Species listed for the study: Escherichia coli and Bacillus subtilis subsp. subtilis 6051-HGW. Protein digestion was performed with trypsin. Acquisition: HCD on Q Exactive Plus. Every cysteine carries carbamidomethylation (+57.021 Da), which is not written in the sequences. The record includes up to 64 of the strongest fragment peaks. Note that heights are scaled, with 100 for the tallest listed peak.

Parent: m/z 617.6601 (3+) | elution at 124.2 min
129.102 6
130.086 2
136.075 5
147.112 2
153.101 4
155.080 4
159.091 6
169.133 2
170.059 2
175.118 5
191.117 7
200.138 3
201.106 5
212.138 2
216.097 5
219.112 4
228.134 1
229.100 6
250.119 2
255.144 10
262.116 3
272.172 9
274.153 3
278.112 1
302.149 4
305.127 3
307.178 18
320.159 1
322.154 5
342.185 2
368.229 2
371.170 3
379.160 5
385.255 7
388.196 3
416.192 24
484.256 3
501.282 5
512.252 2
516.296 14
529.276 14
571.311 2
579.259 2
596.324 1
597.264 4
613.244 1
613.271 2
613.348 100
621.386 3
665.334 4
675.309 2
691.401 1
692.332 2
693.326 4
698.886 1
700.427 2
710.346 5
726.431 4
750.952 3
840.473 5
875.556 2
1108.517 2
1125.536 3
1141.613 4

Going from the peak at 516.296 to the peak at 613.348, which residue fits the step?
Measured gap 97.052 versus residue mass 97.053: a match to proline (P).

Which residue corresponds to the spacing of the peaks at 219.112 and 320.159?
gap=101.047; residue=threonine (T); residue mass=101.048

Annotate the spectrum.
175.118 is y1; 272.172 is y2; 385.255 is y3; 516.296 is y4; 613.348 is y5; 307.178 is y5++; 726.431 is y6; 840.473 is y7; 1141.613 is y10; 571.311 is y10++; 219.112 is b2; 320.159 is b3; 597.264 is b5; 710.346 is b6; 1125.536 is b10; 255.144 is y2-NH3; 368.229 is y3-NH3; 596.324 is y5-NH3; 302.149 is b3-H2O; 416.192 is b4-H2O; 579.259 is b5-H2O; 692.332 is b6-H2O; 693.326 is b6-NH3; 1108.517 is b10-NH3; 191.117 is a2; 155.080 is internal-PG; 200.138 is internal-NI-CO; 201.106 is internal-PM-CO; 216.097 is internal-TN; 228.134 is internal-NI; 229.100 is internal-PM; 250.119 is internal-NY-CO; 262.116 is internal-FN; 278.112 is internal-NY; 342.185 is internal-IPM; 379.160 is internal-TNY; 529.276 is internal-PGFNI; 136.075 is imm. Y

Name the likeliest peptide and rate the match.
AFTNYLPGFNIPMLPR
Reliability: very high

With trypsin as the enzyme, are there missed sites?
There are none.

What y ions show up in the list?
y1, y2, y3, y4, y5, y6, y7 and y10.

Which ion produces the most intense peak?
m/z 613.348 is labelled y5, which refers to the last 5 residues (PMLPR), charge 1+.

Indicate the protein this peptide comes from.
Exoribonuclease 2 (rnb, Q8X7D6, Escherichia coli), residues 249 to 264.